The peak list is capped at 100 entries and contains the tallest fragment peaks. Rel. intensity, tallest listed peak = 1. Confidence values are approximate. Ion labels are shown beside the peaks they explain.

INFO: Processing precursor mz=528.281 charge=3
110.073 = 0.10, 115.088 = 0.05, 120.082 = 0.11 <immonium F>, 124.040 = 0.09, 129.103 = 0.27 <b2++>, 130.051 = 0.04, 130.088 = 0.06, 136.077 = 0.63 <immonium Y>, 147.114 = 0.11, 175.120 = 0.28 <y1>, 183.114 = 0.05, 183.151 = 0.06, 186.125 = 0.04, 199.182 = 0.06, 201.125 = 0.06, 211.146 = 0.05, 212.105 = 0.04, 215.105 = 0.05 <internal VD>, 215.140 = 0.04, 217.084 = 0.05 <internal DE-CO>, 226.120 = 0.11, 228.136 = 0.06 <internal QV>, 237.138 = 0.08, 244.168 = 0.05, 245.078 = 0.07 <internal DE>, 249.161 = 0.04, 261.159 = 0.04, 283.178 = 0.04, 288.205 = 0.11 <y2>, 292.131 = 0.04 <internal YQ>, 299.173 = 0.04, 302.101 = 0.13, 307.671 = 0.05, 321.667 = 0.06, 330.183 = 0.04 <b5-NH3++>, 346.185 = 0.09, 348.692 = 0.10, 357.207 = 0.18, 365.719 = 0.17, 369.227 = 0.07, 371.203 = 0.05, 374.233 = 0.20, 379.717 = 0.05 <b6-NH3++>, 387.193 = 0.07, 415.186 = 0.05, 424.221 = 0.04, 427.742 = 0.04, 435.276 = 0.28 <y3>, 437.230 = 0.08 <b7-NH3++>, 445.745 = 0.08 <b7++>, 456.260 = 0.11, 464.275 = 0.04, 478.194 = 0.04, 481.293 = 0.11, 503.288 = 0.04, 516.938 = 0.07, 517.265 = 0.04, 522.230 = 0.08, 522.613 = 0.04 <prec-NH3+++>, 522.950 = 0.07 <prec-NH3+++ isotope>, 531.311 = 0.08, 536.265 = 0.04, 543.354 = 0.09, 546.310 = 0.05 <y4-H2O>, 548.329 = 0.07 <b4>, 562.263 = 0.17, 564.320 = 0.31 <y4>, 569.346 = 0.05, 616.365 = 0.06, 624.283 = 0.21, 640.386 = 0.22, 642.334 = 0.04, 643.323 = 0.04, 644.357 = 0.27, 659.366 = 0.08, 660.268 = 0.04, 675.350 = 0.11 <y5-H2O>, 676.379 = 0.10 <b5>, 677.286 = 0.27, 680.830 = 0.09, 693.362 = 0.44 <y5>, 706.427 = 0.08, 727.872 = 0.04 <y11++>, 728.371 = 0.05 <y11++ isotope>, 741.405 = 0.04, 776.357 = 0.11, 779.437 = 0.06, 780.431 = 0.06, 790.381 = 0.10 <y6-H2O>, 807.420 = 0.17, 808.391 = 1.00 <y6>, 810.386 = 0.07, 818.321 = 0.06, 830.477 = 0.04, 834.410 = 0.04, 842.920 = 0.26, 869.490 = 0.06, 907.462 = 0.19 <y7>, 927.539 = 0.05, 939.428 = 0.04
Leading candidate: KKYQQVDEEFLR (0.99)
Modifications: none
Source protein: Platelet-derived growth factor receptor beta (PDGFRB, P09619)
Residues: 968-979
Measured neutral mass: 1581.821 Da
Stretches of unproven order: Y3-Q4

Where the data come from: The specimen is from Homo sapiens. The proteins were cleaved with trypsin. Acquired with HCD fragmentation.